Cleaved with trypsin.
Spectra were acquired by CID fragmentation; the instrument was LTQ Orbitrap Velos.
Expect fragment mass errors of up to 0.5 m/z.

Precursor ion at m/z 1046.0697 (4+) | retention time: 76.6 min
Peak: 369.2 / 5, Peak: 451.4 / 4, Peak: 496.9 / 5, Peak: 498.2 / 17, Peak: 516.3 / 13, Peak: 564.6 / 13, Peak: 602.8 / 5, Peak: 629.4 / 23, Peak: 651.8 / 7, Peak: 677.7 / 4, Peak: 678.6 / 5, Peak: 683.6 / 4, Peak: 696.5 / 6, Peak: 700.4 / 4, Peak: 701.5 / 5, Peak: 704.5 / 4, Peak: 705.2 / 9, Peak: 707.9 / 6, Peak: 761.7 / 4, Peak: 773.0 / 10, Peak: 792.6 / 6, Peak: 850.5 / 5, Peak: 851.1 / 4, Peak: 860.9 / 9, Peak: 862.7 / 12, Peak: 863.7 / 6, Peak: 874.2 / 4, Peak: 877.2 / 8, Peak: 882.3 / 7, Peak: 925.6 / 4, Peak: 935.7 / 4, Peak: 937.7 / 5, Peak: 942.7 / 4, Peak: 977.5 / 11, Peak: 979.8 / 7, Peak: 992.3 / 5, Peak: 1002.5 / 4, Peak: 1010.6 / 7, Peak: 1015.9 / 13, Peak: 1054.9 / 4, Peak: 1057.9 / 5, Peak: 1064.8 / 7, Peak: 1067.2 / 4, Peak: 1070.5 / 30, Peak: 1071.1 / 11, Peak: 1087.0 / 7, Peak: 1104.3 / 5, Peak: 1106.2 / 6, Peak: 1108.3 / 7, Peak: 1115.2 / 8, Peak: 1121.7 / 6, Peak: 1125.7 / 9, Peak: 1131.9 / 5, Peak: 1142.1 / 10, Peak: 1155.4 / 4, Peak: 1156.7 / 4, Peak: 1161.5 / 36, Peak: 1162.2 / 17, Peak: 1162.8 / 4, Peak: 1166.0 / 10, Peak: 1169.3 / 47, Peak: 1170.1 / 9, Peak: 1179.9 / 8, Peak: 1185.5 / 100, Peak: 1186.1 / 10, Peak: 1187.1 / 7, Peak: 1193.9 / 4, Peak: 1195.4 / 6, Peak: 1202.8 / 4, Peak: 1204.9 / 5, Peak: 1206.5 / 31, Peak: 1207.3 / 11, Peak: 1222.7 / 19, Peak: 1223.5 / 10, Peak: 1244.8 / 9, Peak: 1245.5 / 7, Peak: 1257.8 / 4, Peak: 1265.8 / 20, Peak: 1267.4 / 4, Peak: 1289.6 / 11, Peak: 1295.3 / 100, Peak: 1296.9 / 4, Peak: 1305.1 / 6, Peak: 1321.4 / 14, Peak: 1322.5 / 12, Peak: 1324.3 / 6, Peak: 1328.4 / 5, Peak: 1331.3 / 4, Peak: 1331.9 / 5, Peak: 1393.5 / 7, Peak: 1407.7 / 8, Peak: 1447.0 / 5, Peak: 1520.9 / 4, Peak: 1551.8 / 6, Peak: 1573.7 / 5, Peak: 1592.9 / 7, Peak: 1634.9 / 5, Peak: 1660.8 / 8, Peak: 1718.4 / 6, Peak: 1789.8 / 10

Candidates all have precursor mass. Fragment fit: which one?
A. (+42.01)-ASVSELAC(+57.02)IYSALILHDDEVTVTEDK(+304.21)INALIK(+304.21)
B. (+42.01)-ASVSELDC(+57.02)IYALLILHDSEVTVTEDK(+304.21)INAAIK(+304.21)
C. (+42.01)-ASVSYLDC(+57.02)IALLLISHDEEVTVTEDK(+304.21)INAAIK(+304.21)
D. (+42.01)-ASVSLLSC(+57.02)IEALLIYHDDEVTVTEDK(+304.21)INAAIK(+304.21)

A - (+42.01)-ASVSELAC(+57.02)IYSALILHDDEVTVTEDK(+304.21)INALIK(+304.21). Matched b and y ions: 30 for A, 14 for B, 9 for C and 13 for D.

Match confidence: confident, 99%
Marked peaks:
369.2 b4-H2O
451.4 y1
498.2 b5-H2O
516.3 b5
564.6 y2
629.4 b6
677.7 y3
700.4 b7
862.7 y5
863.7 y5 isotope
877.2 b16-H2O²⁺ or y10²⁺
977.5 y12²⁺
1070.5 y23³⁺
1115.2 b20²⁺
1161.5 y25³⁺
1166.0 b21²⁺
1169.3 b29³⁺
1185.5 y26³⁺
1206.5 y16²⁺
1222.7 y27³⁺
1321.4 b24-H2O²⁺
1331.3 y18²⁺
1407.7 b13
1520.9 b14